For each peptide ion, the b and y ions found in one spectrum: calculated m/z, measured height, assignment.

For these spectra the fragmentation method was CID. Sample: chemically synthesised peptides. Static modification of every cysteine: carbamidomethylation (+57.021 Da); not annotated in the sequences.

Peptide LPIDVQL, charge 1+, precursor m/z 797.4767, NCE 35
260.160	3	y2
324.228	6	b3
359.229	1	y3
439.255	44	b4
474.256	3	y4
538.324	88	b5
587.340	4	y5
666.382	100	b6
684.393	27	y6

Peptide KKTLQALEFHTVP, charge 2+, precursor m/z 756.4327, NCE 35
598.843	3	b10++
649.367	6	b11++
692.385	1	y12++
698.901	100	b12++
783.509	1	b7
912.551	2	b8
913.478	1	y8

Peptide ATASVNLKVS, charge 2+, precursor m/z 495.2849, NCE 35
173.092	12	b2
205.118	24	y2
244.129	3	b3
280.674	1	y5++
330.208	3	y6++
331.161	7	b4
333.213	27	y3
373.724	16	y7++
393.229	18	b8++
409.243	32	y8++
430.230	26	b5
442.764	100	b9++
446.297	14	y4
459.766	10	y9++
544.273	5	b6
560.340	48	y5
657.357	21	b7
659.409	18	y6
746.441	74	y7
785.452	75	b8
817.478	35	y8
884.520	47	b9

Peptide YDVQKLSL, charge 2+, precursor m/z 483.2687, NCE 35
219.134	29	y2
279.098	67	b2
332.218	5	y3
344.224	19	y6++
374.205	2	b6++
378.166	20	b3
417.721	16	b7++
460.313	40	y4
506.225	13	b4
588.372	57	y5
634.320	8	b5
687.440	100	y6
747.404	41	b6
802.467	15	y7
834.436	37	b7

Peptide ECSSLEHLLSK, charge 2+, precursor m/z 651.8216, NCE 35
234.145	32	y2
290.081	13	b2
347.229	29	y3
363.711	1	y6++
377.113	6	b3
422.169	3	b7++
460.313	29	y4
463.769	10	y8++
464.145	9	b4
478.711	3	b8++
507.285	23	y9++
535.253	4	b9++
577.229	7	b5
578.769	14	b10++
587.300	70	y10++
597.372	70	y5
706.271	7	b6
726.414	80	y6
839.499	29	y7
843.330	12	b7
926.531	42	y8
956.414	26	b8
1013.563	100	y9
1069.498	48	b9
1156.530	22	b10

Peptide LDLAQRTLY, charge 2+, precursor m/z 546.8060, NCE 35
182.081	9	y1
229.118	10	b2
295.165	2	y2
342.202	3	b3
399.727	3	b7++
413.239	2	b4
432.751	100	y7++
456.269	29	b8++
490.264	14	y8++
552.314	3	y4
680.373	7	y5
697.399	2	b6
751.410	6	y6
798.447	11	b7
864.494	15	y7
911.531	16	b8
979.521	4	y8

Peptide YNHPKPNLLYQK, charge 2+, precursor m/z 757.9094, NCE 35
275.171	5	y2
369.190	1	b6++
415.172	35	b3
438.235	12	y3
502.300	6	y8++
512.225	1	b4
539.296	6	b9++
550.827	10	y9++
551.319	12	y4
619.356	66	y10++
620.827	21	b10++
640.320	6	b5
664.403	5	y5
676.378	10	y11++
684.857	26	b11++
737.373	10	b6
851.416	1	b7
875.499	29	y7
964.500	7	b8
1003.594	9	y8
1077.584	12	b9
1100.646	100	y9
1240.647	16	b10
1368.706	4	b11

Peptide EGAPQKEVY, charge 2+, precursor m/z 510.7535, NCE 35
182.081	41	y1
258.108	2	b3
281.150	6	y2
370.682	5	b7++
382.203	3	y6++
420.217	34	b8++
483.220	5	b5
538.287	3	y4
611.315	3	b6
740.357	16	b7
763.398	3	y6
839.426	100	b8

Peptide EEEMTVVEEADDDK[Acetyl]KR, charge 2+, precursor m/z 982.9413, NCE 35
303.214	1	y2
388.135	6	b3
473.319	15	y3
519.176	2	b4
574.265	2	y9++
588.346	23	y4
620.223	3	b5
623.799	5	y10++
673.333	7	y11++
703.373	38	y5
719.292	8	b6
723.857	14	y12++
789.377	13	y13++
818.360	31	b7
853.899	20	y14++
889.437	43	y7
918.420	10	y15++
947.403	8	b8
1018.480	41	y8
1076.445	3	b9
1147.482	80	b10
1246.591	100	y10
1262.509	5	b11
1345.659	27	y11
1377.536	3	b12
1446.707	14	y12
1492.563	3	b13
1577.748	3	y13
1706.790	1	y14
1790.764	2	b15

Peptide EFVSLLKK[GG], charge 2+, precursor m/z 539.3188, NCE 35
261.156	19	y1
277.118	8	b2
351.729	3	y5++
376.187	5	b3
389.251	31	y2
401.263	2	y6++
409.245	6	b7++
463.219	4	b4
474.797	27	y7++
502.335	100	y3
576.303	16	b5
615.419	5	y4
689.387	12	b6
702.451	5	y5
801.519	5	y6
817.482	10	b7
948.588	94	y7